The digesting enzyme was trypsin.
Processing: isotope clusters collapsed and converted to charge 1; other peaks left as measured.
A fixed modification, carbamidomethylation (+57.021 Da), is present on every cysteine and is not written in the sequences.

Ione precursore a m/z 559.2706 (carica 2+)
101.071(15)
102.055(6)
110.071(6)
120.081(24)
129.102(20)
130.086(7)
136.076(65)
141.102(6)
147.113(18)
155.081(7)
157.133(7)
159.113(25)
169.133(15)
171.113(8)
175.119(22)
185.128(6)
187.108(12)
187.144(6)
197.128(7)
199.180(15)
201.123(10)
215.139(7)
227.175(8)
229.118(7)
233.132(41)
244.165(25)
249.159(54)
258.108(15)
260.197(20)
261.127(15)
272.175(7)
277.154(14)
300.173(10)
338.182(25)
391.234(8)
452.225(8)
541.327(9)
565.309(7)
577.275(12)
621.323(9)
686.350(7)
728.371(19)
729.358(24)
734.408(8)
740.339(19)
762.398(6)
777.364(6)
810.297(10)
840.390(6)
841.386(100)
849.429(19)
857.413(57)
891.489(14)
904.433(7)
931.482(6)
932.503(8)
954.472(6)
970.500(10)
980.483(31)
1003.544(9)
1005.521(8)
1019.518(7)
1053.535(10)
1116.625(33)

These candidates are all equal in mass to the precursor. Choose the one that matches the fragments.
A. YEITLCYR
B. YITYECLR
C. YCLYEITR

B, which is YITYECLR. Ion types: b and y; matched: 3 for A, 6 for B and 2 for C.

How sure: confident, 99%
Ion assignments: 102.055 -> imm E | 136.076 -> imm Y | 175.119 -> y(1) | 249.159 -> a(2) | 277.154 -> b(2) | 577.275 -> y(4) | 740.339 -> y(5) | 841.386 -> y(6) | 954.472 -> y(7)